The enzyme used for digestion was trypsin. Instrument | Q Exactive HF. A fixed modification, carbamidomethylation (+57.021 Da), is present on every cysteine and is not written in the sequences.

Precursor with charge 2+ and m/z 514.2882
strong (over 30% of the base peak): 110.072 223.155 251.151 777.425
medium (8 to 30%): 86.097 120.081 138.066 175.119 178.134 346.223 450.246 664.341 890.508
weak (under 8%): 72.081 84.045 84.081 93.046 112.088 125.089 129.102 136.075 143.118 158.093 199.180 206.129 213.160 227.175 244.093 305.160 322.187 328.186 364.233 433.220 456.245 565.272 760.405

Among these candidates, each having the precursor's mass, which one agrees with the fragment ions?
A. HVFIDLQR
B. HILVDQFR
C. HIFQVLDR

(B)
Matched b and y ion counts: 2 for A, 9 for B and 4 for C.

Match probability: 0.99
Marked peaks: 110.072 (immonium H), 223.155 (a2), 777.425 (y6), 251.151 (b2), 450.246 (y3), 890.508 (y7), 175.119 (y1), 346.223 (b3-H2O), 664.341 (y5), 86.097 (immonium L/I), 120.081 (immonium F), 244.093 (DQ internal), 305.160 (y2-NH3), 158.093 (y1-NH3), 565.272 (y4), 72.081 (immonium V), 213.160 (LV internal), 760.405 (y6-NH3), 364.233 (b3), 433.220 (y3-NH3), 227.175 (IL internal), 199.180 (IL-CO internal), 456.245 (LVDQ internal), 328.186 (LVD internal), 322.187 (y2), 84.045 (immonium Q-NH3), 112.088 (immonium R-NH3)